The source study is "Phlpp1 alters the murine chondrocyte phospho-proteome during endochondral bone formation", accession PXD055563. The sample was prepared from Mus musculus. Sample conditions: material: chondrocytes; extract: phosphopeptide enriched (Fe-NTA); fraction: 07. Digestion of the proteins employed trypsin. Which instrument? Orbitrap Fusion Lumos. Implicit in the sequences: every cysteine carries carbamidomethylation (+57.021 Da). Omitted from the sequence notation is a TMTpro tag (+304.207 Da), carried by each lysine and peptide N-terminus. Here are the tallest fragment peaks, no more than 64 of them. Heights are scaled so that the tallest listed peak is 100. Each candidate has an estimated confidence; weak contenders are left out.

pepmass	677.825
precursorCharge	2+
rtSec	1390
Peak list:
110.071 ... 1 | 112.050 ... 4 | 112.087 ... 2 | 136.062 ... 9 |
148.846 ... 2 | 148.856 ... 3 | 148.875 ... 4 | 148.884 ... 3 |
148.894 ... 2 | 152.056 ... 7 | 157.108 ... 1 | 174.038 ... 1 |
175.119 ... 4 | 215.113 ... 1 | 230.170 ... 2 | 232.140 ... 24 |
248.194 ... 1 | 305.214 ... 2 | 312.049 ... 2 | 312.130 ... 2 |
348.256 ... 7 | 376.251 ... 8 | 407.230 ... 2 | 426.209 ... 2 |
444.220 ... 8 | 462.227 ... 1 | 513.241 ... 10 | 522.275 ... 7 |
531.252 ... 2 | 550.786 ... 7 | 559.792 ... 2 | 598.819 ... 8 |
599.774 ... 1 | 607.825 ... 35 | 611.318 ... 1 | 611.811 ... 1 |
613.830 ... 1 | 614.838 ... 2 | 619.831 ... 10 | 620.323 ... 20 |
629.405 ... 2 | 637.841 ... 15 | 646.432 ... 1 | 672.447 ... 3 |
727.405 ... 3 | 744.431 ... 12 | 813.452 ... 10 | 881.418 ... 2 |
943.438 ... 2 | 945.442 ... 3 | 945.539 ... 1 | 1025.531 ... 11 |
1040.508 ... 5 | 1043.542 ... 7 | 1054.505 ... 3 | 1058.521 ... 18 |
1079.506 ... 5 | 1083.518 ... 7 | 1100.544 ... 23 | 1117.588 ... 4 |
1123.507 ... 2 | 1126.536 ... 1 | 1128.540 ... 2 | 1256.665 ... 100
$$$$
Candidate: APRDS[Phospho]PDGR (near certain, 99%)
Modifications: phosphorylation on S5
Molecular formula: C46[13C]7H89N16[15N]2O21P
Monoisotopic mass: 1353.6363 Da
Share of listed intensity explained: 25%
Organism: Mus musculus
Measured neutral mass: 1353.635 Da
What each peak is:
ion	m/z
immonium R-17	112.09
y1-18	157.11
y1	175.12
y2-17	215.11
y2	232.14
tag ion	305.21
a1	348.26
b1	376.25
b5-98^2	407.23
y4-18	426.21
y4	444.22
y5-98	513.24
b3	629.41
b4-17	727.41
b4	744.43
b5-98	813.45
y8-98	881.42
b7-98	1025.53
b7	1123.51